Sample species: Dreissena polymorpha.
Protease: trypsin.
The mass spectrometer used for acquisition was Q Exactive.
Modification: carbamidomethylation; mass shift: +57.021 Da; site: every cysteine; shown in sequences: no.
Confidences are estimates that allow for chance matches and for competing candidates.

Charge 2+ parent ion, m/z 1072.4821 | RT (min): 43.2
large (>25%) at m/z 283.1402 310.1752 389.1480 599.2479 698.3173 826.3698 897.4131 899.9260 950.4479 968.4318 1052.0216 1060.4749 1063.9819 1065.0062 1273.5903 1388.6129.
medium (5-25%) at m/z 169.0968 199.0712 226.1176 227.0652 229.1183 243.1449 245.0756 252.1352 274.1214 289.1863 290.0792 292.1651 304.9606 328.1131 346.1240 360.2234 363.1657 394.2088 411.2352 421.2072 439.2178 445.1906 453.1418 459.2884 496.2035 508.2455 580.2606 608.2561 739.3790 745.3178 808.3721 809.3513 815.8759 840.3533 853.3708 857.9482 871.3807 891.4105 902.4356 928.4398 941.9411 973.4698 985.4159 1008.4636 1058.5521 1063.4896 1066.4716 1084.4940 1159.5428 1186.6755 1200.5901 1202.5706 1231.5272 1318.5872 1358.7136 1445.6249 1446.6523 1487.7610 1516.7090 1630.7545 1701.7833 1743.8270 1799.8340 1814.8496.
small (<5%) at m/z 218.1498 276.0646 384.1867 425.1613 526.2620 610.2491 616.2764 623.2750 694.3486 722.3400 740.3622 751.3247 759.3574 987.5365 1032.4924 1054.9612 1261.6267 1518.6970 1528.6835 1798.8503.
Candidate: EDTPANKDNVYAQVCEYK
Match probability: 0.99
Alternative assignments: none in contention
Modified residues: only the fixed ones; Theoretical neutral mass: 2142.9528 Da; Precursor mass error: -1.5 ppm; Matched intensity: 64%; Backbone bonds with an ion: 15 of 17; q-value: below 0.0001; Neutral mass: 2142.950 Da
Annotation:
PA internal	169.10
b2-18	227.07
NK internal	243.14
b2	245.08
PAN internal	283.14
CE internal	290.08
y2-18	292.17
y2	310.18
b3-18	328.11
b3	346.12
YAQ internal	363.17
TPAN internal	384.19
VCE internal	389.15
PANK internal	411.24
y3-18	421.21
b4-18	425.16
y3	439.22
CEY internal	453.14
b5-18	496.20
PANKD internal	526.26
y4	599.25
b6-18	610.25
y5	698.32
y6-18	808.37
y6-17	809.35
y13(2+)	815.88
y6	826.37
b15(2+)	853.37
b8	871.38
y15-17(2+)	891.41
y7	897.41
y15(2+)	899.93
y16-17(2+)	941.94
y16(2+)	950.45
b9	985.42
y8	1060.47
precursor-18(2+)	1063.49
precursor-17(2+)	1063.98
b10-18	1066.47
b10	1084.49
y9	1159.54
y10	1273.59
b12	1318.59
y11	1388.61
b13	1446.65
y12	1516.71
b14-17	1528.68
y13	1630.75
y14	1701.78
y15	1798.85